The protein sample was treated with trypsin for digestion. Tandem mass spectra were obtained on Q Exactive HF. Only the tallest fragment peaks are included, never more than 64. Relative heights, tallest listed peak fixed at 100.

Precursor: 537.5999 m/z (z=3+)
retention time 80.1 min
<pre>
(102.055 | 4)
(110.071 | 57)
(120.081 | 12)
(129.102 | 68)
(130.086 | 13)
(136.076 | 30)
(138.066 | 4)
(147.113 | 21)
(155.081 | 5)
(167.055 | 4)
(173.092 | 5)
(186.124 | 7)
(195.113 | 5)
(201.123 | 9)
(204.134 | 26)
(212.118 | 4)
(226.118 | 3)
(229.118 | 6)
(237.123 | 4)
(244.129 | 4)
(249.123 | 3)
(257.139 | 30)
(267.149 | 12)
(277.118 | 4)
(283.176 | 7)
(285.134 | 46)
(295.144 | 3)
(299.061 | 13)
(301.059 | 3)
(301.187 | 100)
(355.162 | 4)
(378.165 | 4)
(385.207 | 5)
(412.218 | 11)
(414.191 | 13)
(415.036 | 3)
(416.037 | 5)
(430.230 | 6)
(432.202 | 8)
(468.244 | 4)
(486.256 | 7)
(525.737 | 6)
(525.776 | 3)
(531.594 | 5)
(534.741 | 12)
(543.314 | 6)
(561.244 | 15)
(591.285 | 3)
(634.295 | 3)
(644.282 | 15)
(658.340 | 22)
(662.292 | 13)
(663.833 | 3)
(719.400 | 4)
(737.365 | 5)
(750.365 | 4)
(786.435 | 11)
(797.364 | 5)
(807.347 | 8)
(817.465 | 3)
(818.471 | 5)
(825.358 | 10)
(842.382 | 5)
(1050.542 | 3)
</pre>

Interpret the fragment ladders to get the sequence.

The 3+ precursor ion, m/z 537.5999, has neutral mass 1609.778 Da.

y ions read from the C-terminal end; the starting point is water plus a proton (19.018):
y1 147.113: +128.095 = K
y2 204.134: +57.021 = G
y3 301.187: +97.053 = P
y4 430.230: +129.043 = E
y5 543.314: +113.084 = L/I
y6 658.340: +115.026 = D
y7 786.435: +128.095 = K
y9 1050.542: +264.107 = a gap that could be T + Y
Subtract the last y ion from the whole peptide (MH+): 560.24 = a stretch of undetermined residues

b ions read from the N-terminal end; the starting point is a proton (1.007):
b2 285.134: +284.127 = a gap that could be F + H
b3 432.202: +147.068 = F
b4 561.244: +129.042 = E
b5 662.292: +101.048 = T
b6 825.358: +163.066 = Y

Partial sequence: [gap 284.127]FETYKDLEPGK. Mass does not tell L from I, so L stands for either.

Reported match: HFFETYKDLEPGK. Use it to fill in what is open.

284.127 Da is HF, whose residues add up to 284.127.
The whole peptide comes to 1609.778 Da, against 1609.778 measured.

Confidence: 0.99
Annotation: imm(E) at 102.055; imm(H) at 110.071; imm(F) at 120.081; y1-H2O at 129.102; y1-NH3 at 130.086; imm(Y) at 136.076; y1 at 147.113; internal PG at 155.081; y2-H2O at 186.124; internal DL-CO at 201.123; y2 at 204.134; internal DL at 229.118; internal KD at 244.129; internal FE-CO at 249.123; a2 at 257.139; internal FF-CO at 267.149; internal FE at 277.118; y3-H2O at 283.176; b2 at 285.134; internal FF at 295.144; y3 at 301.187; internal FET at 378.165; y7-NH3++ at 385.207; y4-H2O at 412.218; b3-H2O at 414.191; y4 at 430.230; b3 at 432.202; internal KDLE at 486.256; b8-H2O++ at 525.737; y9++ at 525.776; prec-H2O+++ at 531.594; b8++ at 534.741; y5 at 543.314; b4 at 561.244; b9++ at 591.285; a5 at 634.295; b5-H2O at 644.282; y6 at 658.340; b5 at 662.292; y11++ at 663.833; y12++ at 737.365; y7 at 786.435; a6 at 797.364; b6-H2O at 807.347; b6 at 825.358; y9 at 1050.542